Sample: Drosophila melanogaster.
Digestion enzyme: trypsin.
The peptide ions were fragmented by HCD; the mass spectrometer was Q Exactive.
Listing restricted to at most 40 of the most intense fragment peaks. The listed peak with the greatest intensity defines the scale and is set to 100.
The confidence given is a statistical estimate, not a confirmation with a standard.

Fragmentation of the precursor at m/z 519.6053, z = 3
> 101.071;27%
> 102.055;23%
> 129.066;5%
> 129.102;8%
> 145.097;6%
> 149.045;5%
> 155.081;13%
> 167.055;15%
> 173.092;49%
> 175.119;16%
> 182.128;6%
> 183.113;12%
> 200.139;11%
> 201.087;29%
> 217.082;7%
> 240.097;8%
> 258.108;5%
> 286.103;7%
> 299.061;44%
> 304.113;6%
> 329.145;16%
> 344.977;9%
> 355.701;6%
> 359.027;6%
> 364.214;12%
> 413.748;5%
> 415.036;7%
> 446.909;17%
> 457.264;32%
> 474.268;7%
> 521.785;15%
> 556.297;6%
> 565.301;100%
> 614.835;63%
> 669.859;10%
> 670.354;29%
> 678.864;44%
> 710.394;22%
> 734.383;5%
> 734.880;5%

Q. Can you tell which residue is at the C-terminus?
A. Residue: arginine (R).

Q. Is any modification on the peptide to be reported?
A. No, none to report.

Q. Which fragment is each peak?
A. 101.071 = imm(Q), 102.055 = imm(E), 173.092 = a2, 175.119 = y1, 201.087 = b2, 217.082 = internal SE, 240.097 = internal EQ-H2O, 258.108 = internal EQ, 286.103 = internal SES-H2O, 304.113 = internal SES, 329.145 = b3, 355.701 = y6-NH3²⁺, 364.214 = y6²⁺, 413.748 = y7²⁺, 457.264 = y8²⁺, 474.268 = y4, 521.785 = y9²⁺, 556.297 = y10-H2O²⁺, 565.301 = y10²⁺, 614.835 = y11²⁺, 669.859 = y12-H2O²⁺, 670.354 = y12-NH3²⁺, 678.864 = y12²⁺, 710.394 = y6-NH3, 734.383 = y13-H2O²⁺, 734.880 = y13-NH3²⁺

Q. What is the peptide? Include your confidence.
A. AEQVSESVPRPTTR, probability 99%

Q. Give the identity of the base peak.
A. The identity of the m/z 565.301 peak is y10²⁺: the last 10 residues (SESVPRPTTR), charge 2+.

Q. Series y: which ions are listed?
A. y1, y4, y6, y7, y8, y9, y10, y11 and y12.

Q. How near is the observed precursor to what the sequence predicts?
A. Theoretical m/z = 519.6058, thus error = -0.9 ppm.

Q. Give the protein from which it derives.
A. Kank, isoform D (Kank, A8DYE0), residues 775 to 788; it is shared, with other genes numbering 1.